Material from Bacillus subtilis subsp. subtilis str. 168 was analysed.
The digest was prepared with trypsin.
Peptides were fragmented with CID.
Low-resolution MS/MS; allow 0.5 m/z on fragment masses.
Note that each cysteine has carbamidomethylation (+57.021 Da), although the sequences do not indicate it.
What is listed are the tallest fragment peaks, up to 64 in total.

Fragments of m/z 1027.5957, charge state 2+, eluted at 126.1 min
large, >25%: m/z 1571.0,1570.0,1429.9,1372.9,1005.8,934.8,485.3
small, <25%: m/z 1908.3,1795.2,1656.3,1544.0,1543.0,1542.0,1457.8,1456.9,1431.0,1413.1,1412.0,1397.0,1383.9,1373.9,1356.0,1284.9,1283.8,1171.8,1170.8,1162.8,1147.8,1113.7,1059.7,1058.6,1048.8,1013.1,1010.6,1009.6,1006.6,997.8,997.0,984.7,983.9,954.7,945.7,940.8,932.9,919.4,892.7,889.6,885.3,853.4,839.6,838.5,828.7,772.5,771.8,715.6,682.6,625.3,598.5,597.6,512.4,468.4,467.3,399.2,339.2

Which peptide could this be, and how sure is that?
ADVLLLGPQVRYMLPQLK
Reliability: secure, 99%

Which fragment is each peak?
399.2: b4
467.3: y4-H2O
485.3: y4
512.4: b5
597.6: a6
598.5: y5
625.3: b6
682.6: b7
715.6: y12²⁺
828.7: y14²⁺
885.3: y15²⁺
889.6: b9-H2O
892.7: y7
934.8: y16²⁺
945.7: b17-H2O²⁺
954.7: b17²⁺
1048.8: y8
1147.8: y9
1162.8: b11
1356.0: y11-NH3
1372.9: y11
1373.9: y11 iso1
1429.9: y12
1431.0: y12 iso1
1456.9: b13
1457.8: b13 iso1
1542.0: a14
1543.0: y13
1544.0: y13 iso1
1570.0: b14
1571.0: b14 iso1
1795.2: b16
1908.3: b17